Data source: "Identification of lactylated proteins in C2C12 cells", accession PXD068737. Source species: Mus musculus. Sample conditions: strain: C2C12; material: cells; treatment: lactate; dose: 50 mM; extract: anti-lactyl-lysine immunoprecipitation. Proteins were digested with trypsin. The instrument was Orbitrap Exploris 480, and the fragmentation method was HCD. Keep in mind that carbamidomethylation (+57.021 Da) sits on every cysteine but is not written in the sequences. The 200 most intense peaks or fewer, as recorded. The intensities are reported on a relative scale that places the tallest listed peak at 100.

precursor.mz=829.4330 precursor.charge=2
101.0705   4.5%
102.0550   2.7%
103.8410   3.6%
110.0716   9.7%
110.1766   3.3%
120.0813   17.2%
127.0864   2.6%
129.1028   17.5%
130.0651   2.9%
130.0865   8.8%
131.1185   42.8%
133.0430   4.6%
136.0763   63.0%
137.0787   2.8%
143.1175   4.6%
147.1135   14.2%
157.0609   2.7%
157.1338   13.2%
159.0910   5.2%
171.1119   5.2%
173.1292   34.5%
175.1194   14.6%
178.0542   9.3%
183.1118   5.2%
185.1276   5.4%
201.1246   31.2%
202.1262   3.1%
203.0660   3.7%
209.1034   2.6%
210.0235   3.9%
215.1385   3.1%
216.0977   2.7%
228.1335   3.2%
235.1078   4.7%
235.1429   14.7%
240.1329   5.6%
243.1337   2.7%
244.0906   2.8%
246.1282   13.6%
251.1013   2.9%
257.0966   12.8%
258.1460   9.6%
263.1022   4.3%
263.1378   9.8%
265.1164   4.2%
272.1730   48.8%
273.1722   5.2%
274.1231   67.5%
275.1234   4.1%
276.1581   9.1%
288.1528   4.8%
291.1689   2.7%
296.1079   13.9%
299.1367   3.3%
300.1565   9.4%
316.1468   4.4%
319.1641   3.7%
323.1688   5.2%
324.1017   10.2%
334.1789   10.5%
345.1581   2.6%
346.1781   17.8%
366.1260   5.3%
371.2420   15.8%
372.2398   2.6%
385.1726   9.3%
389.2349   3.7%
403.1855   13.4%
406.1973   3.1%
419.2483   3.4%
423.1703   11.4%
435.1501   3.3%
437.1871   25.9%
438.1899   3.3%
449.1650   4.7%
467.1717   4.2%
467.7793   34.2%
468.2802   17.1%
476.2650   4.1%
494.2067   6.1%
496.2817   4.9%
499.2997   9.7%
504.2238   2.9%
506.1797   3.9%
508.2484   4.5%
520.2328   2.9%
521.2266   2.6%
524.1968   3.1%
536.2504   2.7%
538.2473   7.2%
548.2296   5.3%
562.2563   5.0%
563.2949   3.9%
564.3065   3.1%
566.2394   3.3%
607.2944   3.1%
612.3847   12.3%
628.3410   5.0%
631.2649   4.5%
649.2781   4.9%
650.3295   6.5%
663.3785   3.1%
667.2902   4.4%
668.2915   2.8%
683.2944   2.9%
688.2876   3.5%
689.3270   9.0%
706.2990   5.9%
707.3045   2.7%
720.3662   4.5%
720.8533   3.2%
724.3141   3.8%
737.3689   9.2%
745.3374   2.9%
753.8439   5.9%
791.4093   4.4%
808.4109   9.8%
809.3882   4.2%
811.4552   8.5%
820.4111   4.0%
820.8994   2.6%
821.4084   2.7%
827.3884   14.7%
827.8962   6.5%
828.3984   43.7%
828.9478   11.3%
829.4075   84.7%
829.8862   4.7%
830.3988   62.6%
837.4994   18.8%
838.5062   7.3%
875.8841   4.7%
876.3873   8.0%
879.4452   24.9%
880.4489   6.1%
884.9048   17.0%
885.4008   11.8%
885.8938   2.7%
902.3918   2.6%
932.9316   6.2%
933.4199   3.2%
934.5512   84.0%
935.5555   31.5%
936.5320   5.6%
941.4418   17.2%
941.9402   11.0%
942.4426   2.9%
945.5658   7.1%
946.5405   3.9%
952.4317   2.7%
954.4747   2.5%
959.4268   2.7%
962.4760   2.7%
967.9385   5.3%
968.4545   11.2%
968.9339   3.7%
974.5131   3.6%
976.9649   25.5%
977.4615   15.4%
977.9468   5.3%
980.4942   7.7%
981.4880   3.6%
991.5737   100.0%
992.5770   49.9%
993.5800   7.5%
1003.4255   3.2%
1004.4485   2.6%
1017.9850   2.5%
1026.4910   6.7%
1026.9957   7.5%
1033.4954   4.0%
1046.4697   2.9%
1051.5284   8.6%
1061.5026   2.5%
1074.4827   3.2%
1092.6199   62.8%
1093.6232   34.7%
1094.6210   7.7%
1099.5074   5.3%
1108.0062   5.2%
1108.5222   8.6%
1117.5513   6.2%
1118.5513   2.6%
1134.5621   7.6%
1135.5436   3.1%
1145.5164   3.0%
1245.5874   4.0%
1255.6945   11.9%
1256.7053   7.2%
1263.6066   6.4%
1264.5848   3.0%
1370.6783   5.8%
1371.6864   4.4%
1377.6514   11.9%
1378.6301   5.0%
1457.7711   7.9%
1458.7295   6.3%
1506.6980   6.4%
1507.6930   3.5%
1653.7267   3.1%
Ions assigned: 175.12 = y1, 272.17 = y2, 371.24 = y3, 499.30 = y4, 612.38 = y5, 837.50 = y7, 419.25 = y7++, 934.55 = y8, 467.78 = y8++, 991.57 = y9, 1092.62 = y10, 1255.69 = y11, 628.34 = y11++, 201.12 = b2, 288.15 = b3, 403.19 = b4, 667.29 = b6, 724.31 = b7, 720.37 = y13-H2O++, 183.11 = b2-H2O, 385.17 = b4-H2O, 649.28 = b6-H2O, 706.30 = b7-H2O, 173.13 = a2, 203.07 = internal SD, 228.13 = internal QV, 101.07 = imm(Q), 136.08 = imm(Y), 137.08 = imm(Y) isotope, 202.13 = b2 isotope, 468.28 = y8++ isotope, 668.29 = b6 isotope, 707.30 = b7-H2O isotope, 838.51 = y7 isotope, 935.56 = y8 isotope, 992.58 = y9 isotope, 993.58 = y9 2nd isotope, 1093.62 = y10 isotope, 1094.62 = y10 2nd isotope, 1256.71 = y11 isotope
Best candidate: SLSDYTGPPQLQVPR
Probability: 99%
Modified residues: none | Theoretical neutral mass: 1656.8471 Da | Mass error: +2.6 ppm | Bonds covered: 12 of 14 | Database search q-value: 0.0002 | Protein: Supervillin (Svil, Q8K4L3) | Protein positions: 508-522 | Taxon: Mus musculus | Neutral mass: 1656.851 Da | Residues the ladder does not order: S1-L2, P9-Q10